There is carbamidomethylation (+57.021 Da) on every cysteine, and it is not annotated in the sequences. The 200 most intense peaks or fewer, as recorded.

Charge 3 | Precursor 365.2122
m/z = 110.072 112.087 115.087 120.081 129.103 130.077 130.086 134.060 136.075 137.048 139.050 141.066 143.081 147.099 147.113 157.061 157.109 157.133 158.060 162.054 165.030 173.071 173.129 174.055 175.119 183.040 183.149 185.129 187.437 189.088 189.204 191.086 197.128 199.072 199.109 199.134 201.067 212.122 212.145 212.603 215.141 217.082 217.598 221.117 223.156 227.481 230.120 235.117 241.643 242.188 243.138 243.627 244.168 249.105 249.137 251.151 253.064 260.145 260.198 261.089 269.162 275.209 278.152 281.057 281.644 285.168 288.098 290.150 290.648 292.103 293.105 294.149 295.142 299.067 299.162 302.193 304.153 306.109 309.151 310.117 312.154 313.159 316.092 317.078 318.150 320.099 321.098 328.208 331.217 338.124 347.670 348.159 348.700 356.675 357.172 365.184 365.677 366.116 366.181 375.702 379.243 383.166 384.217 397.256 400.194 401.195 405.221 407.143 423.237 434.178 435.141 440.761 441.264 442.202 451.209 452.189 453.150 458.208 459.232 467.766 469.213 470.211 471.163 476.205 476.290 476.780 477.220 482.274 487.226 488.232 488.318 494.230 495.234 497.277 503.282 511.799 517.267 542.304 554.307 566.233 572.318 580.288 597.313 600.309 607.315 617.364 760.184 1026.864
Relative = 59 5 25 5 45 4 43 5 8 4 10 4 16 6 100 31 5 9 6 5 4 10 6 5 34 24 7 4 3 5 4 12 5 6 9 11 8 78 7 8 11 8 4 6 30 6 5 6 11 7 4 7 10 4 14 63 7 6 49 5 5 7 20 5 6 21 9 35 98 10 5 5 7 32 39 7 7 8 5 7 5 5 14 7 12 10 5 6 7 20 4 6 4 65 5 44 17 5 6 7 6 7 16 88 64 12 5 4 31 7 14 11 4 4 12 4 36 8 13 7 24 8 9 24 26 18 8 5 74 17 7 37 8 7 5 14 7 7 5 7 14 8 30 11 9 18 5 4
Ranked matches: {"AAALAHLDRR": "90%"}
Modifications: none
Precursor error: -0.4 ppm
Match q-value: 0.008
Observed mass: 1092.615 Da
Stretches of unproven order: H6-D8
Fragment matches:
175.119,y1
331.217,y2
348.700,y5++
384.217,y6++
440.761,y7++
511.799,y9++
143.081,b2
157.109,y1-H2O
542.304,y4-NH3
375.702,y6-NH3++
467.766,y8-NH3++
503.282,y9-NH3++
115.087,a2
110.072,imm H
112.087,imm R-NH3
441.264,y7++ isotope

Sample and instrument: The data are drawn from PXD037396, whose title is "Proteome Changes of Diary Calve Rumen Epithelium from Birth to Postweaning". The sample material stems from Bos taurus. Experimental condition: strain: Holstein; material: rumen epithelium. Peptides were generated by digestion with trypsin. Fragmentation by HCD; spectra measured on Q Exactive HF.